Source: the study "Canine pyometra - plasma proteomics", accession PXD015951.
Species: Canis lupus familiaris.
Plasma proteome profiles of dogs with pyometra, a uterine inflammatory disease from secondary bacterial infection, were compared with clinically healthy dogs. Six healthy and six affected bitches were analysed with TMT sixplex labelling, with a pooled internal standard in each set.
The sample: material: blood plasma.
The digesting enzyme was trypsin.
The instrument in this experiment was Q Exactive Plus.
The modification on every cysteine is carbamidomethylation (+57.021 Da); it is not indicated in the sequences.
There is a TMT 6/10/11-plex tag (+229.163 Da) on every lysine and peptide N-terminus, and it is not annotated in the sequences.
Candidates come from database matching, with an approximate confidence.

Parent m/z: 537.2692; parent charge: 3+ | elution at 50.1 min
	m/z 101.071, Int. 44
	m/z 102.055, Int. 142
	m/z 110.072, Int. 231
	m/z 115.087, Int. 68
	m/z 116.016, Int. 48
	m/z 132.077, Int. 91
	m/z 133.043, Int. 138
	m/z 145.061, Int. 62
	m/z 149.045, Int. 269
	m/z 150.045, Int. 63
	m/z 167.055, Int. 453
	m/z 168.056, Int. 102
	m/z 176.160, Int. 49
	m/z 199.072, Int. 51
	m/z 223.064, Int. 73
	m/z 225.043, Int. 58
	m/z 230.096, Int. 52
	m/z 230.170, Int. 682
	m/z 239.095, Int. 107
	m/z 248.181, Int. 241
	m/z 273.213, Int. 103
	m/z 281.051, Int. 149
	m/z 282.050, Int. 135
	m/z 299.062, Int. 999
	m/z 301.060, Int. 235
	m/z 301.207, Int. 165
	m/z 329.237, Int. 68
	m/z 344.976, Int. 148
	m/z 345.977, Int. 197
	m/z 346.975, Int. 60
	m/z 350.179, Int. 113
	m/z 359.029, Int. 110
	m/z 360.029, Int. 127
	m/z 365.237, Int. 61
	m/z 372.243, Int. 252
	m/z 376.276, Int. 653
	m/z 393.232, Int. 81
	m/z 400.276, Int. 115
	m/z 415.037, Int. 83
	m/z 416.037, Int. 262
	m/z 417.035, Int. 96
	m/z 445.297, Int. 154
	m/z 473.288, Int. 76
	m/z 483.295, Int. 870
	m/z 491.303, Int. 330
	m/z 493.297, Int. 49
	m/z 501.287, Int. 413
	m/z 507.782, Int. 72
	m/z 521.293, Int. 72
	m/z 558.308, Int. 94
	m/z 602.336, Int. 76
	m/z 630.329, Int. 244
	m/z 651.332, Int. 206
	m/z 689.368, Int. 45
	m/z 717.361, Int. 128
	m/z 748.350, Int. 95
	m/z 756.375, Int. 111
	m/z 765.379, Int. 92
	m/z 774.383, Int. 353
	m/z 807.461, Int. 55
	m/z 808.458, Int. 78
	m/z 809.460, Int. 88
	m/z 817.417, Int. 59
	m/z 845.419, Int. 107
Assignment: AAEESGANCDK (99%)
Mods: only the fixed ones | Formula: C59[13C]8H110N16[15N]2O25S | Mass error: +2.4 ppm | Neutral mass: 1608.786 Da
Assignments:
imm. E	102.055
imm. C(cam)	133.043
whole tag	230.170
a1	273.213
b1	301.207
b2	372.243
y1	376.276
a3	473.288
y2	491.303
b3	501.287
a4	602.336
b4	630.329
y3	651.332
a5	689.368
b5	717.361
y4-NH3	748.350
b6-H2O	756.375
y4	765.379
b6	774.383
b7	845.419